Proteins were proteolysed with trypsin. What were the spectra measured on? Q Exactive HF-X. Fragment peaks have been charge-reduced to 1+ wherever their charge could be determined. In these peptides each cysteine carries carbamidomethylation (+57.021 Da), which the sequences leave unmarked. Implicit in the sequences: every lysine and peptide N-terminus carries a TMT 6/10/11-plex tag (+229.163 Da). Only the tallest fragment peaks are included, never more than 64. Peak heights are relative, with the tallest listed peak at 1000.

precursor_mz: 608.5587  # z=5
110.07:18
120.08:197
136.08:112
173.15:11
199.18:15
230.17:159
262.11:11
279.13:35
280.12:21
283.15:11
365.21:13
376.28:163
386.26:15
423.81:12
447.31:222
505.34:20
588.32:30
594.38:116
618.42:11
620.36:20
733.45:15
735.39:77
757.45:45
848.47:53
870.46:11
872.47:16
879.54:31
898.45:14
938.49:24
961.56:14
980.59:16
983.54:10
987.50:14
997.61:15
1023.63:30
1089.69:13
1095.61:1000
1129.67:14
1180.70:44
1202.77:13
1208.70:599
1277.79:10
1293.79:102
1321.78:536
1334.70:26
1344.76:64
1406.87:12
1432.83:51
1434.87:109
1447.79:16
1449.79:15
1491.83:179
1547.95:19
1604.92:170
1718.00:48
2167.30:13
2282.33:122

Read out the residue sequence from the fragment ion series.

The neutral mass of the precursor (m/z 608.5587, 5+) is 3037.757 Da.

y series (read from the C-terminus; start 19.018, water plus a proton):
y1 376.28: +357.26 = K(+229.16)
y2 447.31: +71.03 = A
y3 594.38: +147.07 = F
y4 757.45: +163.07 = Y
y5 872.47: +115.02 = D
y6 987.50: +115.03 = D
y7 1344.76: +357.26 = K(+229.16)
y8 1491.83: +147.07 = F
y9 1604.92: +113.09 = L/I
y10 1718.00: +113.08 = L/I
Taking the last y ion from MH+ leaves 1320.76 = a stretch of undetermined residues

b ions read from the N-terminal end; the starting point is a proton (1.007):
b 879.54: +878.53 = a stretch of undetermined residues
b 980.59: +101.05 = T
b 1095.61: +115.02 = D
b 1208.70: +113.09 = L/I
b 1321.78: +113.08 = L/I
b 1434.87: +113.09 = L/I
b 1547.95: +113.08 = L/I
b 2167.30: +619.35 = a stretch of undetermined residues
b 2282.33: +115.03 = D

Reading, N- to C-terminus: {878.53}TDLLLLFKDDYFAK (unresolved stretches are given as masses). Mass does not tell L from I, so L stands for either.

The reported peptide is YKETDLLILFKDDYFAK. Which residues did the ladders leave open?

The gap of 878.53 is [+229.1629]-YK[+229.1629]E, calculated 878.527.
The whole peptide comes to 3037.755 Da, against 3037.757 measured.

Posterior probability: 99%
Peak identities:
1095.61 b5
1208.70 b6
1321.78 b7
447.31 y2
120.08 imm F
1491.83 y8
1604.92 y9
376.28 y1
230.17 whole tag
2282.33 b13
594.38 y3
136.08 imm Y
1434.87 b8
1293.79 a7
735.39 internal FKDD
1344.76 y7
1718.00 y10
757.45 y4
1180.70 a6
879.54 b3
588.32 internal KDD
620.36 internal FKD
505.34 internal FK
1547.95 b9
872.47 y5
980.59 b4
733.45 internal LFKD
987.50 y6
2167.30 b12
1406.87 a8
618.42 internal LFK